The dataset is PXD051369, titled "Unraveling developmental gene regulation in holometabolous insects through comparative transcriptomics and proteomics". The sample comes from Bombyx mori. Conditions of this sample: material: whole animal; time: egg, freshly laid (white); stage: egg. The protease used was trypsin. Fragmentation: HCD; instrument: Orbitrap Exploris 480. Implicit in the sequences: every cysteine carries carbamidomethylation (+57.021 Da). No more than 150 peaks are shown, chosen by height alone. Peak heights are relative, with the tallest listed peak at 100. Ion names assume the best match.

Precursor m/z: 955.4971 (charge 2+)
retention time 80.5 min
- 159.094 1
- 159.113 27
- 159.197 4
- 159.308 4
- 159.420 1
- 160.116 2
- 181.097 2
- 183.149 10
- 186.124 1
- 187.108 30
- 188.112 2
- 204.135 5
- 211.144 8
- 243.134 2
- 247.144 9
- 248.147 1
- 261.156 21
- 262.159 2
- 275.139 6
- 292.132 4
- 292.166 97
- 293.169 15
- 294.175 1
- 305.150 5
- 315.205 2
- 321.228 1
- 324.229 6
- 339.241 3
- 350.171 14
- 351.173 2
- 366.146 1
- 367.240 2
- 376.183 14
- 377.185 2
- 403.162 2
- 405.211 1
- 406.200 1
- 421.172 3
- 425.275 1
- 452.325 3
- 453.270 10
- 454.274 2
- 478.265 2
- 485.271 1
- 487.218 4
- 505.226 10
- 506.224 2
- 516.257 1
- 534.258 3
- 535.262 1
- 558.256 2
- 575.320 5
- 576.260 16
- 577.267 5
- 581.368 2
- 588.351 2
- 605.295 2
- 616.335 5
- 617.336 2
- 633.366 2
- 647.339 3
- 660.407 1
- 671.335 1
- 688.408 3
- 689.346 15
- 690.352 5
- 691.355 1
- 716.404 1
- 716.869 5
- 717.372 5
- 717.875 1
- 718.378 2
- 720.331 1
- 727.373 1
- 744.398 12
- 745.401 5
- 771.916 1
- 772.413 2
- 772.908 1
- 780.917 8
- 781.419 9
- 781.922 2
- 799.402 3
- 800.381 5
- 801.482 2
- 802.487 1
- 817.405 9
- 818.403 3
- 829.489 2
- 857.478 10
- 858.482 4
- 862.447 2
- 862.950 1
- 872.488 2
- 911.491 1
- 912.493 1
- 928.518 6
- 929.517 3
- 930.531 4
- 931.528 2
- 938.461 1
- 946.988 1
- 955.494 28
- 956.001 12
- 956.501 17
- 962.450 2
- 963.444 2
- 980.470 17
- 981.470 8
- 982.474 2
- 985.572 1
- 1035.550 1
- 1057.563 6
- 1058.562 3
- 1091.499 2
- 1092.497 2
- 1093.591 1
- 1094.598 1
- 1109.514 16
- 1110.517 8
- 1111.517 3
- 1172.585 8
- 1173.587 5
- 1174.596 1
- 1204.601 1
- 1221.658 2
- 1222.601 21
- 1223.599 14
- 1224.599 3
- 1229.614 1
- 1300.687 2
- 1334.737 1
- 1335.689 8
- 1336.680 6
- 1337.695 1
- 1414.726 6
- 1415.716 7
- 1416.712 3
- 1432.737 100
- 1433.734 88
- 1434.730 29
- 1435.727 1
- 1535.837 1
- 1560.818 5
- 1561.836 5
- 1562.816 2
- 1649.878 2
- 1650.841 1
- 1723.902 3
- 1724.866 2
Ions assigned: y2 +GK at 204.135; y3 +G at 261.156; y4 +D at 376.183; y5 +E at 505.226; y6 +A at 576.260; y7 +L at 689.346; y8 +Q at 817.405; y9 +Y at 980.470; y10 +E at 1109.514; y11 +L at 1222.601; y12 +I at 1335.689; y13 +P at 1432.737; y13(2+) at 716.869; y14 +K at 1560.818; y14(2+) at 780.917; y15 +Y at 1723.902; y15(2+) at 862.447; b2 +SV at 187.108; b3 +Y at 350.171; b4 +K at 478.265; b5 +P at 575.320; b6 +I at 688.408; b7 +L at 801.482; b8 +E at 930.531; b9 +Y at 1093.591; b10 +Q at 1221.658; b11 +L at 1334.737; y2-18 at 186.124; y5-18 at 487.218; y6-18 at 558.256; y7-18 at 671.335; y8-18 at 799.402; y8-17 at 800.381; y9-18 at 962.450; y10-18 at 1091.499; y13-18 at 1414.726; y13-17 at 1415.716; y14-18(2+) at 771.916; y14-17(2+) at 772.413; a2 at 159.113; a6 at 660.407; parent-17(2+) at 946.988; parent(2+) at 955.494; int PI-28 at 183.149; int PI at 211.144; int LE at 243.134; int YK at 292.166; int PIL at 324.229; int KPI at 339.241; int EYQ-18 at 403.162; int YQL at 405.211; int LEY at 406.200; int EYQ at 421.172; int KPIL at 452.325; int PILE at 453.270; int LEYQ at 534.258; int PILEY at 616.335; int PILEYQ at 744.398; b2 iso1 at 188.112; y3 iso1 at 262.159; int YK iso1 at 293.169; int YK iso2 at 294.175; b3 iso1 at 351.173; y4 iso1 at 377.185; int PILE iso1 at 454.274; int LEYQ iso1 at 535.262; y6 iso1 at 577.267; int PILEY iso1 at 617.336; y7 iso1 at 690.352; y7 iso2 at 691.355; y13(2+) iso1 at 717.372; y13(2+) iso2 at 717.875; y13(2+) iso3 at 718.378; int PILEYQ iso1 at 745.401; y14-17(2+) iso1 at 772.908; y14(2+) iso1 at 781.419; y14(2+) iso2 at 781.922; b7 iso1 at 802.487; y8 iso1 at 818.403; y15(2+) iso1 at 862.950; b8 iso1 at 931.528; parent(2+) iso1 at 956.001; parent(2+) iso2 at 956.501; y9 iso1 at 981.470; y9 iso2 at 982.474; y10-18 iso1 at 1092.497; b9 iso1 at 1094.598; y10 iso1 at 1110.517; y10 iso2 at 1111.517; y11 iso1 at 1223.599; y11 iso2 at 1224.599; y13-17 iso1 at 1416.712; y13 iso1 at 1433.734; y13 iso2 at 1434.730; y13 iso3 at 1435.727
Candidate: SVYKPILEYQLAEDGGK (confidence 0.99)
PTMs: none; Calculated mass: 1908.9833 Da; Mass error: -1.9 ppm; Matched intensity: 85%; Source protein: Apolipophorin protein (I, G1UIS8); Organism: Bombyx mori; Precursor neutral mass: 1908.980 Da